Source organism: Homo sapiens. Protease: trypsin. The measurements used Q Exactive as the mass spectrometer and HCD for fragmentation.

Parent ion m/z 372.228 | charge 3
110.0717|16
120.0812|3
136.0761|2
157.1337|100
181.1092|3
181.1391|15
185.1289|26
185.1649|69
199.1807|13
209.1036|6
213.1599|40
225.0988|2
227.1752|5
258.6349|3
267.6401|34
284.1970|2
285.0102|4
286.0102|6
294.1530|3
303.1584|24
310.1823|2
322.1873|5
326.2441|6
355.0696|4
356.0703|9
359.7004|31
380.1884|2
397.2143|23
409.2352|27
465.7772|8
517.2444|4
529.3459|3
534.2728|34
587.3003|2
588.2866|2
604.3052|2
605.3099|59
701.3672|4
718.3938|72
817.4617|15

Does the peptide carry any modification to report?
Yes, the peptide carries a heavy SILAC label on R10.

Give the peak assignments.
110.0717 imm. H, 157.1337 a2+, 181.1092 int AH-CO, 181.1391 y1+, 185.1289 b2+, 185.1649 int IV-CO, 199.1807 int LI-CO, 209.1036 int AH, 213.1599 int IV, 225.0988 int HS, 227.1752 int LI, 258.6349 y4-H2O++, 267.6401 y4++, 284.1970 int VLA, 294.1530 y5-H2O++, 303.1584 y5++, 310.1823 y2+, 322.1873 int LAH, 326.2441 int LIV, 359.7004 y6++, 380.1884 y3-NH3+, 397.2143 y3+, 409.2352 y7++, 465.7772 y8++, 517.2444 y4-NH3+, 534.2728 y4+, 587.3003 y5-H2O+, 588.2866 y5-NH3+, 605.3099 y5+, 701.3672 y6-NH3+, 718.3938 y6+, 817.4617 y7+

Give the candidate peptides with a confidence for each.
ALIVLAHSER[+6.0201] 0.99

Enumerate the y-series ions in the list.
y1, y2, y3, y4, y5, y6, y7 and y8.